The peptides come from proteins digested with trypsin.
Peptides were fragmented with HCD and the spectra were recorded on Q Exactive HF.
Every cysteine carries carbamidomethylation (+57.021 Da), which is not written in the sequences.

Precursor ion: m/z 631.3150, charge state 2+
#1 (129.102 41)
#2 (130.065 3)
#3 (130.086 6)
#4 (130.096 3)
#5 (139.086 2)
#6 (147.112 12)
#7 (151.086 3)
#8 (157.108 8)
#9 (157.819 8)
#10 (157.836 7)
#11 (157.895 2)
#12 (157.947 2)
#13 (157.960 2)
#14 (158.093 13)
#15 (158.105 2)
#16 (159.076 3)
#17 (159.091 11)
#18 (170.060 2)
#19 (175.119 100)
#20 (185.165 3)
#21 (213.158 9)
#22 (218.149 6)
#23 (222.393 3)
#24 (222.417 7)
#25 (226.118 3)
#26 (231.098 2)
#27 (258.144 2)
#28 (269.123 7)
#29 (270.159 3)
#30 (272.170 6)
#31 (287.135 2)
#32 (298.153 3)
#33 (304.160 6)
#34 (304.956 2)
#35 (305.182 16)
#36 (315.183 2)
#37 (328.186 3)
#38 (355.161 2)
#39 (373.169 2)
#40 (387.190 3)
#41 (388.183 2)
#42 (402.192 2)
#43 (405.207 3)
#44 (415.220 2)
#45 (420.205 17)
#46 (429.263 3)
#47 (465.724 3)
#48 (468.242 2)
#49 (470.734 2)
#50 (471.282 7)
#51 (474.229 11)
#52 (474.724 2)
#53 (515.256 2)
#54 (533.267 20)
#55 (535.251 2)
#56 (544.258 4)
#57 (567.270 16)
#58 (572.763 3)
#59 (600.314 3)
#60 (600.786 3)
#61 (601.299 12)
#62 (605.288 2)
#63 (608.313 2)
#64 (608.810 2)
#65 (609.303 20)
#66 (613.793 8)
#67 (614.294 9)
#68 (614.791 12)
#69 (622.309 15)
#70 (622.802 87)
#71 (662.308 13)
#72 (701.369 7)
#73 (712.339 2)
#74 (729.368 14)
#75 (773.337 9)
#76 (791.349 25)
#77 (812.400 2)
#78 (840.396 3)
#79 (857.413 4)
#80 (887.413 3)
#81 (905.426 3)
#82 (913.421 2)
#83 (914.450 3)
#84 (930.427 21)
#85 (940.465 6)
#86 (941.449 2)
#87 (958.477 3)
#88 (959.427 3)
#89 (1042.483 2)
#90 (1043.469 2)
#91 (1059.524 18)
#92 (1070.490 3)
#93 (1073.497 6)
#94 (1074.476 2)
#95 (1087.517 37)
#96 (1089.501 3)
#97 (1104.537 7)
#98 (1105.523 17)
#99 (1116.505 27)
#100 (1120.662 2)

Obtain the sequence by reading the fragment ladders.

Precursor m/z 631.3150, charge 2+, neutral mass 1260.615 Da.

The y ions, taken from the C-terminus, build up from water plus a proton (19.018):
y1 175.119: +156.101 = R
y2 304.160: +129.041 = E
y3 405.207: +101.047 = T
y4 533.267: +128.060 = Q
y5 662.308: +129.041 = E
y6 791.349: +129.041 = E
From the last y ion to the intact peptide (MH+): 470.27 = a stretch that the mass alone does not identify

b ladder (N-terminus first), start = proton (1.007):
b2 315.183: +314.176 = tentatively K + W, order unknown
b3 471.282: +156.099 = R
b4 600.314: +129.032 = E
b5 729.368: +129.054 = E
b6 857.413: +128.045 = Q
b7 958.477: +101.064 = T
b8 1087.517: +129.040 = E
Going from the last b ion to the whole peptide (MH+ minus water): 156.10 = R

Reading, N- to C-terminus: [314.176]REEQTER (unresolved stretches are given as masses).

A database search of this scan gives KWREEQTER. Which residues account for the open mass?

- KW: calculated 314.174, observed 314.176
Its calculated mass is 1260.621 Da, and the precursor gives 1260.615.

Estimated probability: 99%
Explained peaks:
- 157.108: y1-H2O
- 158.093: y1-NH3
- 159.091: W immonium
- 175.119: y1
- 231.098: internal-TE
- 287.135: y2-NH3
- 298.153: b2-NH3
- 304.160: y2
- 315.183: b2
- 388.183: y3-NH3
- 405.207: y3
- 420.205: b6-H2O^2
- 465.724: y7-NH3^2
- 470.734: b7-H2O^2
- 471.282: b3
- 474.229: y7^2
- 515.256: y4-H2O
- 533.267: y4
- 535.251: b8-H2O^2
- 544.258: b8^2
- 567.270: y8^2
- 600.314: b4
- 622.309: precursor-H2O^2
- 622.802: precursor-NH3^2
- 662.308: y5
- 701.369: a5
- 712.339: b5-NH3
- 729.368: b5
- 773.337: y6-H2O
- 791.349: y6
- 840.396: b6-NH3
- 857.413: b6
- 930.427: y7-NH3
- 940.465: b7-H2O
- 941.449: b7-NH3
- 958.477: b7
- 1059.524: a8
- 1070.490: b8-NH3
- 1087.517: b8
- 1116.505: y8-NH3